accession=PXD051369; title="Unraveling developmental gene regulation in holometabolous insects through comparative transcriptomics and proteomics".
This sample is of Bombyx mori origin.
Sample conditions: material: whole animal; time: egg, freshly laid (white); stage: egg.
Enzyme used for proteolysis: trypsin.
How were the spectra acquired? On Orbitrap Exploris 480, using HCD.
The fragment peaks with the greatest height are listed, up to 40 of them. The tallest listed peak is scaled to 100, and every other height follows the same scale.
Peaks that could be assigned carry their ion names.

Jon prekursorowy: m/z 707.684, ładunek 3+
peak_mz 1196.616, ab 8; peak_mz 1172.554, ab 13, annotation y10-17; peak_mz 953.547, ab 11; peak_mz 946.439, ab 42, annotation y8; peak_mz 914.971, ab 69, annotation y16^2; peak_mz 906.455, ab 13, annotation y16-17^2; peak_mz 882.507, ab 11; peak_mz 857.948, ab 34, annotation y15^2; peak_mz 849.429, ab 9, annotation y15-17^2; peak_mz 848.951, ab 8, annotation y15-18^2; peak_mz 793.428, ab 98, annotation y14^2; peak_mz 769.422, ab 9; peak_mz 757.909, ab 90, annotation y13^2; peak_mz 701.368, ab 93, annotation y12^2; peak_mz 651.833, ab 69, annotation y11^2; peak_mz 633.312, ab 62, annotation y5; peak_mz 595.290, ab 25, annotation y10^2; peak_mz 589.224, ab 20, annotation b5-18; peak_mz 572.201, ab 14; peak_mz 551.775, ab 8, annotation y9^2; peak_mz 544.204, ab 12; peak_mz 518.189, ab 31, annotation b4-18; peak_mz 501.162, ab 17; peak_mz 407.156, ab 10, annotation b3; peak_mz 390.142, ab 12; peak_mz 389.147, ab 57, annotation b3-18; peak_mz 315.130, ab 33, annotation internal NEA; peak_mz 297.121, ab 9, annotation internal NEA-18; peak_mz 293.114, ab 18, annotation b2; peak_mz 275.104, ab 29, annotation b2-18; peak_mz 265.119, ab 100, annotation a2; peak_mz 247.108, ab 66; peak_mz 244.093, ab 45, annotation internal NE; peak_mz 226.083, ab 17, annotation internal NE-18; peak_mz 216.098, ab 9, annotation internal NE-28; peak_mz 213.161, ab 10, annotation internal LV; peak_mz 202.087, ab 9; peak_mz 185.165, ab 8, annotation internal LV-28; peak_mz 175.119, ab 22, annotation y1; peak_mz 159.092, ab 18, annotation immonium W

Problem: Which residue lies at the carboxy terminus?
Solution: Arginine, written R.

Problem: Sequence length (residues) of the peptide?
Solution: 18 amino acid residues.

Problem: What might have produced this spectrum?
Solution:
1. EYNEALVLSRPTDTWGNR [0.99]

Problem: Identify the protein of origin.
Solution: 30K protein 3 (H9B436), residues 215 to 232.

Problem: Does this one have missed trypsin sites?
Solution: No missed sites.

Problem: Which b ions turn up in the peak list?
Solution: b2 and b3.